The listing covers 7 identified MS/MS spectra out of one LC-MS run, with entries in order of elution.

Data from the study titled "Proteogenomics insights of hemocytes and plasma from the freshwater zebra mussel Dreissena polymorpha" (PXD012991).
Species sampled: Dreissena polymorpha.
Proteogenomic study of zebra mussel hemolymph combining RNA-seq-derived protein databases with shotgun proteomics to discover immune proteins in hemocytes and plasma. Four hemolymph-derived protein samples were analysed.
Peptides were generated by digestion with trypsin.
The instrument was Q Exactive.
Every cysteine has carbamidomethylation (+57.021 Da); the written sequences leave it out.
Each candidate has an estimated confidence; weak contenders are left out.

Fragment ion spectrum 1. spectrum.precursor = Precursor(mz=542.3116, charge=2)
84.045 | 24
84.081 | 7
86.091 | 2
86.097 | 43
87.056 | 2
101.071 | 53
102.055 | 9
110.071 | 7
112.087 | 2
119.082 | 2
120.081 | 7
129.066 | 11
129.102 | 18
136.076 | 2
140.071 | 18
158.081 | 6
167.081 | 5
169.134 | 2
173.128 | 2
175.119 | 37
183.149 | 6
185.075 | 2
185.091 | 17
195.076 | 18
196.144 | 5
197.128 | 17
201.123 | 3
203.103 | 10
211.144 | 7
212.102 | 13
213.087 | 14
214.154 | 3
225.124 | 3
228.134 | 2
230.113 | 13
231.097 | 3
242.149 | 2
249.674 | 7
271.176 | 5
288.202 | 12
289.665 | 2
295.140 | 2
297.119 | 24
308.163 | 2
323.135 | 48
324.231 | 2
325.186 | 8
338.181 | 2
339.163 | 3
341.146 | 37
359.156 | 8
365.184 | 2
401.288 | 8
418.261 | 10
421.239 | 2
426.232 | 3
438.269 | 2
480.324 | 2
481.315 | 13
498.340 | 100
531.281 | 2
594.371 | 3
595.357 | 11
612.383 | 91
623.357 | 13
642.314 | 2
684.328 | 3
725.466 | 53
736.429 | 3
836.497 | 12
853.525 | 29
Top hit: ETQINPLLR
Confidence: 0.99
Other possibilities: none close
Modified residues: none
Share of listed intensity explained: 69%
Source protein: Large ribosomal subunit protein uL30 (DPMN_069956, A0A9D3Z553)
Location: 233-241
Protein's organism: Dreissena polymorpha
Matched peaks:
| m/z | ion |
|---|---|
| 84.045 | E-H2O immonium |
| 86.097 | L/I immonium |
| 87.056 | N immonium |
| 101.071 | Q immonium |
| 102.055 | a1 |
| 112.087 | R-NH3 immonium |
| 175.119 | y1 |
| 183.149 | int. PL-CO |
| 203.103 | a2 |
| 211.144 | int. PL |
| 212.102 | int. NP |
| 213.087 | b2-H2O |
| 214.154 | int. QI-CO |
| 228.134 | int. IN |
| 230.113 | int. TQ |
| 231.097 | b2 |
| 242.149 | int. QI |
| 249.674 | y4++ |
| 271.176 | y2-NH3 |
| 288.202 | y2 |
| 325.186 | int. INP |
| 341.146 | b3-H2O |
| 359.156 | b3 |
| 401.288 | y3 |
| 438.269 | int. INPL |
| 481.315 | y4-NH3 |
| 498.340 | y4 |
| 595.357 | y5-NH3 |
| 612.383 | y5 |
| 725.466 | y6 |
| 836.497 | y7-NH3 |
| 853.525 | y7 |

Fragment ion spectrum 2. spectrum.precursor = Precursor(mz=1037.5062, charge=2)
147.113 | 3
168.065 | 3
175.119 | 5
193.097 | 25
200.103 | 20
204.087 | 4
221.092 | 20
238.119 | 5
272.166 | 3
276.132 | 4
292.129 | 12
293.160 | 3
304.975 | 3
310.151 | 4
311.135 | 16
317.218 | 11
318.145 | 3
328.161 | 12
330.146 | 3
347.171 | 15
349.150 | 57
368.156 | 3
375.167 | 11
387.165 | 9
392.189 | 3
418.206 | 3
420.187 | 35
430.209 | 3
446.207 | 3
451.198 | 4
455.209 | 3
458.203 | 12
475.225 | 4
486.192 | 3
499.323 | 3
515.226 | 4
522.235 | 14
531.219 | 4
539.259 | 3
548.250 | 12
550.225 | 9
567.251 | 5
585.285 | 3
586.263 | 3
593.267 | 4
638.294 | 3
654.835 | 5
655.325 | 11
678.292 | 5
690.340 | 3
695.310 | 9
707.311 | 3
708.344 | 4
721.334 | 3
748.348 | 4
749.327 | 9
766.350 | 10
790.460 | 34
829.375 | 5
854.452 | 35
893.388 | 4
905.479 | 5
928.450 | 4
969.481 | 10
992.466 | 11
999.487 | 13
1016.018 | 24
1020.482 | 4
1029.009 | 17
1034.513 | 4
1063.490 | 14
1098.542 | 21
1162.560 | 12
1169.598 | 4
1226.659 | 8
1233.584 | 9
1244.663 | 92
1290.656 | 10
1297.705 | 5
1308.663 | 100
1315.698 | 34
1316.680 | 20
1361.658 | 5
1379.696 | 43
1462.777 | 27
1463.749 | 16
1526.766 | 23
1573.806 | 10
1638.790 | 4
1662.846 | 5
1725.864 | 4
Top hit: GYQAQFAPLEDGPHM(+15.99)VAVK
Confidence: 0.99
Other possibilities: none close
Modified residues: oxidation on M15
Share of listed intensity explained: 61%
Source protein: Uncharacterized protein (DPMN_118122, A0A9D4JN80)
Location: 2349-2367
Protein's organism: Dreissena polymorpha
Matched peaks:
| m/z | ion |
|---|---|
| 147.113 | y1 |
| 193.097 | a2 |
| 200.103 | int. QA |
| 221.092 | b2 |
| 276.132 | int. QF |
| 292.129 | int. YQ |
| 317.218 | y3 |
| 328.161 | int. QAQ |
| 347.171 | int. AQF |
| 349.150 | b3 |
| 392.189 | a4 |
| 418.206 | int. AQFA |
| 420.187 | b4 |
| 455.209 | int. HM(+15.99)VA |
| 499.323 | y5-CH4SO |
| 531.219 | b5-NH3 |
| 548.250 | b5 |
| 654.835 | y12++ |
| 678.292 | b6-NH3 |
| 695.310 | b6 |
| 748.348 | b7-H2O |
| 749.327 | b7-NH3 |
| 766.350 | b7 |
| 790.460 | y8-CH4SO |
| 854.452 | y8 |
| 905.479 | y9-CH4SO |
| 969.481 | y9 |
| 1244.663 | y12-CH4SO |
| 1290.656 | y12-H2O |
| 1308.663 | y12 |
| 1315.698 | y13-CH4SO |
| 1379.696 | y13 |
| 1526.766 | y14 |
| 1725.864 | y16 |

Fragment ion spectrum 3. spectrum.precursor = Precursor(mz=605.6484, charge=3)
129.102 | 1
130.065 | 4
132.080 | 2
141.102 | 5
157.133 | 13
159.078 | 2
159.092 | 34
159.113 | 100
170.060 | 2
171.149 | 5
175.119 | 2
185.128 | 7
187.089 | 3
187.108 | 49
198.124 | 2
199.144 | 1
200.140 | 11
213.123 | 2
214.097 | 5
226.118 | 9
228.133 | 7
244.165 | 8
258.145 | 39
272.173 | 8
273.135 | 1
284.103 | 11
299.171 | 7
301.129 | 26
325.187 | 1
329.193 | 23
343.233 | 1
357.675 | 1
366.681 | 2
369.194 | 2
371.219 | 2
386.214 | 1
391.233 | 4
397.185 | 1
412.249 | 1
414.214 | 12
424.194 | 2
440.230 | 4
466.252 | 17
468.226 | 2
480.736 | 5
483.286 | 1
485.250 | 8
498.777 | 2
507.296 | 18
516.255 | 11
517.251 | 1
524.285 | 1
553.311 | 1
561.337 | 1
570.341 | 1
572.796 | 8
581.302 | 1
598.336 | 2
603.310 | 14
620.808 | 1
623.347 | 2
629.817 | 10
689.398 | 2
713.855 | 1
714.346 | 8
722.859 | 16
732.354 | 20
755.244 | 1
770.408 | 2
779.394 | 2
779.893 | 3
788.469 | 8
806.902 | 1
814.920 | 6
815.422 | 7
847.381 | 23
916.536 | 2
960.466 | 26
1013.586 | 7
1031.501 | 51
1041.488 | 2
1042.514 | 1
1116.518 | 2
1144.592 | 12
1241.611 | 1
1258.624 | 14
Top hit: SVALWNIALDEHHGPR
Confidence: 0.99
Other possibilities: none close
Modified residues: none
Share of listed intensity explained: 81%
Matched peaks:
| m/z | ion |
|---|---|
| 157.133 | int. AL-CO |
| 159.092 | W immonium |
| 159.113 | a2 |
| 175.119 | y1 |
| 185.128 | int. AL |
| 187.108 | b2 |
| 200.140 | int. NI-CO |
| 228.133 | int. NI |
| 258.145 | b3 |
| 272.173 | y2 |
| 273.135 | int. WN-CO |
| 299.171 | int. NIA |
| 301.129 | int. WN |
| 329.193 | y3 |
| 357.675 | y6-H2O++ |
| 366.681 | y6++ |
| 414.214 | int. LWN |
| 424.194 | y7++ |
| 466.252 | y4 |
| 480.736 | y8++ |
| 485.250 | int. ALWN |
| 516.255 | y9++ |
| 572.796 | y10++ |
| 603.310 | y5 |
| 620.808 | y11-H2O++ |
| 629.817 | y11++ |
| 713.855 | y12-H2O++ |
| 714.346 | y6-H2O |
| 722.859 | y12++ |
| 732.354 | y6 |
| 779.394 | y13++ |
| 779.893 | y13++ isotope |
| 814.920 | y14++ |
| 815.422 | y14++ isotope |
| 847.381 | y7 |
| 960.466 | y8 |
| 1031.501 | y9 |
| 1144.592 | y10 |
| 1241.611 | y11-NH3 |
| 1258.624 | y11 |

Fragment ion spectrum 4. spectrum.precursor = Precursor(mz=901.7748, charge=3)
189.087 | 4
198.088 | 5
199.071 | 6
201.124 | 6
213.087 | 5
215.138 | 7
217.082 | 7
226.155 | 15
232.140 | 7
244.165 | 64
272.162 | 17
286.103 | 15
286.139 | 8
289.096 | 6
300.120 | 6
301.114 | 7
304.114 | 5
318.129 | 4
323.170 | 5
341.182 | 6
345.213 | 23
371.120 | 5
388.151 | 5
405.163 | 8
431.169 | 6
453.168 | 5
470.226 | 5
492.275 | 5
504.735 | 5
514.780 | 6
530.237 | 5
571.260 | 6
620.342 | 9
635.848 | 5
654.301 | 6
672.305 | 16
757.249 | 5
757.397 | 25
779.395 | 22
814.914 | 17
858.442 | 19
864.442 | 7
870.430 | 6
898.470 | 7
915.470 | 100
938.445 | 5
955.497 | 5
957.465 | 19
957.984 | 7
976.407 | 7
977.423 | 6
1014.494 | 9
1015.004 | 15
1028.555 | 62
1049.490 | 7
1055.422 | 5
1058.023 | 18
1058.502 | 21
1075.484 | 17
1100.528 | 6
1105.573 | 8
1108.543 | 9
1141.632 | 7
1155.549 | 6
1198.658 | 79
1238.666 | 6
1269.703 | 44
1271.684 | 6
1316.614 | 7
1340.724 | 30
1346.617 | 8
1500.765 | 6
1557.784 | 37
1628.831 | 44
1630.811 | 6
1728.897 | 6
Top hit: LASSETSNGEVAGCAAGLLGTHQFTPK
Confidence: 0.99
Other possibilities: none close
Modified residues: only the fixed ones
Share of listed intensity explained: 78%
Source protein: Dipeptidyl peptidase 3 (DPMN_086530, A0A9D4QVA4)
Location: 236-262
Protein's organism: Dreissena polymorpha
Matched peaks:
| m/z | ion |
|---|---|
| 189.087 | int. TS |
| 199.071 | int. SE-H2O |
| 217.082 | int. SE |
| 226.155 | y2-H2O |
| 244.165 | y2 |
| 272.162 | b3 |
| 286.103 | int. SSE-H2O |
| 286.139 | int. GEV |
| 289.096 | int. AGC |
| 300.120 | int. SET-H2O |
| 301.114 | int. NGE |
| 304.114 | int. SSE |
| 318.129 | int. SET |
| 341.182 | b4-H2O |
| 345.213 | y3 |
| 405.163 | int. SSET |
| 470.226 | b5-H2O |
| 492.275 | y4 |
| 514.780 | y9++ |
| 620.342 | y5 |
| 757.397 | y6 |
| 779.395 | y15++ |
| 814.914 | y16++ |
| 858.442 | y7 |
| 864.442 | y17++ |
| 915.470 | y8 |
| 957.465 | y19++ |
| 976.407 | b10 |
| 1014.494 | y20++ |
| 1015.004 | y20++ isotope |
| 1028.555 | y9 |
| 1049.490 | y21-NH3++ |
| 1058.023 | y21++ |
| 1075.484 | b11 |
| 1108.543 | y22++ |
| 1141.632 | y10 |
| 1198.658 | y11 |
| 1269.703 | y12 |
| 1340.724 | y13 |
| 1500.765 | y14 |
| 1557.784 | y15 |
| 1628.831 | y16 |

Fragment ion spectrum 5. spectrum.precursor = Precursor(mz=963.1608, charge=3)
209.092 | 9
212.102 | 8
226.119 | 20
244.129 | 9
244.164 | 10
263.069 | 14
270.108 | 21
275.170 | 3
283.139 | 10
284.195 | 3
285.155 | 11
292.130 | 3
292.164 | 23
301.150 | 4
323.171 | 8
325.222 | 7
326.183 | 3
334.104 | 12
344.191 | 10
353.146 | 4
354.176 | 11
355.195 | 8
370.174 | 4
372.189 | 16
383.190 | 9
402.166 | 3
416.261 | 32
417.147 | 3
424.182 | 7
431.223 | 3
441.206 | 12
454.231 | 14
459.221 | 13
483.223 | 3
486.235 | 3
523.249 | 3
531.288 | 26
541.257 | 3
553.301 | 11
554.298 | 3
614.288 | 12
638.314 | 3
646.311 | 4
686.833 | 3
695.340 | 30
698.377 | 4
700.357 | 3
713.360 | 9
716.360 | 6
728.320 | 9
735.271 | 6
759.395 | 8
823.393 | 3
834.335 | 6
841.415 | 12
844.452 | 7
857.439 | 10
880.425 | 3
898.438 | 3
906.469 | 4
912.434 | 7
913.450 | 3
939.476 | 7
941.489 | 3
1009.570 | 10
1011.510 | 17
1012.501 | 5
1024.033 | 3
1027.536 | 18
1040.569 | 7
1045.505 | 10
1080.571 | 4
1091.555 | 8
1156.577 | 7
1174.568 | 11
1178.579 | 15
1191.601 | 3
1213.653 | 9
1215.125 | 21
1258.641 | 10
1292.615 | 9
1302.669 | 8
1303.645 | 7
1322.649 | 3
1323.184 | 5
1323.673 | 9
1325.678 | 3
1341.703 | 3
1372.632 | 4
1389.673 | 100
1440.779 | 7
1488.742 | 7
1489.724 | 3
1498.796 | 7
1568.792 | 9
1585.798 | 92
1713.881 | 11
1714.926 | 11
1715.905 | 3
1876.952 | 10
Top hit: DKGASPGDIAVYKPVPNSQGFLDDLQR
Confidence: 0.99
Other possibilities: none close
Modified residues: none
Share of listed intensity explained: 70%
Source protein: Vitellogenin domain-containing protein (DPMN_192633, A0A9D4BFA6)
Location: 102-128
Protein's organism: Dreissena polymorpha
Matched peaks:
| m/z | ion |
|---|---|
| 212.102 | int. PN |
| 226.119 | b2-H2O |
| 244.129 | b2 |
| 270.108 | int. PGD |
| 283.139 | b3-H2O |
| 284.195 | int. IAV |
| 292.164 | int. YK |
| 301.150 | b3 |
| 325.222 | int. KPV |
| 344.191 | a4 |
| 354.176 | b4-H2O |
| 372.189 | b4 |
| 383.190 | int. PGDI |
| 416.261 | y3 |
| 431.223 | a5 |
| 441.206 | b5-H2O |
| 454.231 | int. PGDIA |
| 459.221 | b5 |
| 531.288 | y4 |
| 553.301 | int. PGDIAV |
| 646.311 | y5 |
| 686.833 | y12-NH3++ |
| 695.340 | y12++ |
| 700.357 | b14++ |
| 728.320 | b8 |
| 759.395 | y6 |
| 823.393 | b9-H2O |
| 841.415 | b9 |
| 857.439 | y15++ |
| 906.469 | y7 |
| 912.434 | b10 |
| 1011.510 | b11 |
| 1024.033 | y18++ |
| 1080.571 | y19++ |
| 1091.555 | y9 |
| 1156.577 | b12-H2O |
| 1174.568 | b12 |
| 1178.579 | y10 |
| 1215.125 | y22++ |
| 1258.641 | y23++ |
| 1292.615 | y11 |
| 1302.669 | b13 |
| 1322.649 | y25++ |
| 1372.632 | y12-NH3 |
| 1389.673 | y12 |
| 1488.742 | y13 |
| 1498.796 | b15 |
| 1568.792 | y14-NH3 |
| 1585.798 | y14 |
| 1713.881 | y15 |
| 1876.952 | y16 |
Apparently also in the isolation window: M(+15.99)DATANDVPPQYQVQGFPTIYYKPK, charge 3, m/z 963.14; its peaks: y2 244.164, b2 263.069, b3 334.104, y8 1009.570, y10 1213.653, y12 1440.779

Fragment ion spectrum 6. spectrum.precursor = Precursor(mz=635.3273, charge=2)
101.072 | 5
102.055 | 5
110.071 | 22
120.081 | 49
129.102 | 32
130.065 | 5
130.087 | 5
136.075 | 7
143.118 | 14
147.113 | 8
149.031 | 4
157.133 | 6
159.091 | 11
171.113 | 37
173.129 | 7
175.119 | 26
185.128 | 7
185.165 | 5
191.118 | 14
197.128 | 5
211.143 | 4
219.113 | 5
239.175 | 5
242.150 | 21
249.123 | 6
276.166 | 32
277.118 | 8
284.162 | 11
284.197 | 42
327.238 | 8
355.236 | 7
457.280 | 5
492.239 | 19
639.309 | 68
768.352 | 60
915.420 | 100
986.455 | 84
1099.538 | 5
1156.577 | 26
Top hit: LGLAFEFSETR
Confidence: 0.99
Other possibilities: none close
Modified residues: none
Share of listed intensity explained: 82%
Source protein: Tropomodulin (DPMN_023044, A0A9D4LKB8)
Location: 329-339
Protein's organism: Dreissena polymorpha
Matched peaks:
| m/z | ion |
|---|---|
| 102.055 | E immonium |
| 120.081 | F immonium |
| 143.118 | a2 |
| 157.133 | int. LA-CO |
| 171.113 | b2 |
| 175.119 | y1 |
| 185.128 | int. LA |
| 191.118 | int. AF-CO |
| 219.113 | int. AF |
| 242.150 | int. GLA |
| 249.123 | int. FE-CO |
| 276.166 | y2 |
| 277.118 | int. FE |
| 284.197 | b3 |
| 327.238 | a4 |
| 355.236 | b4 |
| 492.239 | y4 |
| 639.309 | y5 |
| 768.352 | y6 |
| 915.420 | y7 |
| 986.455 | y8 |
| 1099.538 | y9 |
| 1156.577 | y10 |

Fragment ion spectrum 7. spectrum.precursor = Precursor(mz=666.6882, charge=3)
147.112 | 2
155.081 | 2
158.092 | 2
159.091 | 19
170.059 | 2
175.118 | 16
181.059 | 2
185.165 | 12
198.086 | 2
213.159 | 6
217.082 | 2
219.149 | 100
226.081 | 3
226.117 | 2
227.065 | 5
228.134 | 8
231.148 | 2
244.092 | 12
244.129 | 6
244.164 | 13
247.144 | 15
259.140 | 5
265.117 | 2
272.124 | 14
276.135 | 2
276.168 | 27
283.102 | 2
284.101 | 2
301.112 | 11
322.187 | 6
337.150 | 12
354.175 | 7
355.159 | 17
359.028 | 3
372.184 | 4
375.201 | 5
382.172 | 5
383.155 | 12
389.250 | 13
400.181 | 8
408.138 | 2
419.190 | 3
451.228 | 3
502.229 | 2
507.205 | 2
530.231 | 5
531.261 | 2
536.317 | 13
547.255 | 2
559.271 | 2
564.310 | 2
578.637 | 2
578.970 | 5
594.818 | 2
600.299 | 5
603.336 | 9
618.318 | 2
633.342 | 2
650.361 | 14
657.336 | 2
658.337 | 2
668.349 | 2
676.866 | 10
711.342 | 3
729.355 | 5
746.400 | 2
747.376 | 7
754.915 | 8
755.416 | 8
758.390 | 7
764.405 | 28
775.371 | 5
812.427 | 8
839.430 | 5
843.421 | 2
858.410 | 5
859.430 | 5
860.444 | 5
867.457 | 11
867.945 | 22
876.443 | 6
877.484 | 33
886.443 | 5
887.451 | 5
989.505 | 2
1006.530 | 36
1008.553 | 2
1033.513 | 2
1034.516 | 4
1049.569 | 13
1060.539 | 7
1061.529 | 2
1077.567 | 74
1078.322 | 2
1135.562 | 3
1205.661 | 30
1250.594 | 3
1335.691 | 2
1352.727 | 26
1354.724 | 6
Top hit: FVQDGVFKAELNNFLTR
Confidence: 0.99
Other possibilities: none close
Modified residues: none
Share of listed intensity explained: 69%
Source protein: 40S ribosomal protein S3 (DPMN_117223, A0A9D4KPG3)
Location: 11-27
Protein's organism: Dreissena polymorpha
Matched peaks:
| m/z | ion |
|---|---|
| 158.092 | y1-NH3 |
| 175.118 | y1 |
| 219.149 | a2 |
| 228.134 | int. VQ |
| 244.092 | int. QD |
| 247.144 | b2 |
| 259.140 | y2-NH3 |
| 272.124 | int. DGV |
| 276.168 | y2 |
| 301.112 | int. QDG |
| 375.201 | b3 |
| 389.250 | y3 |
| 400.181 | int. VQDG |
| 419.190 | int. DGVF |
| 530.231 | b5-NH3 |
| 536.317 | y4 |
| 547.255 | b5 |
| 594.818 | y10-NH3++ |
| 603.336 | y10++ |
| 633.342 | y5-NH3 |
| 650.361 | y5 |
| 668.349 | y11-NH3++ |
| 676.866 | y11++ |
| 746.400 | y6-H2O |
| 747.376 | y6-NH3 |
| 754.915 | y13++ |
| 755.416 | y13++ isotope |
| 764.405 | y6 |
| 775.371 | b7-H2O |
| 812.427 | y14++ |
| 867.457 | y15-H2O++ |
| 867.945 | y15-NH3++ |
| 877.484 | y7 |
| 989.505 | y8-NH3 |
| 1006.530 | y8 |
| 1060.539 | y9-NH3 |
| 1077.567 | y9 |
| 1205.661 | y10 |
| 1335.691 | y11-NH3 |
| 1352.727 | y11 |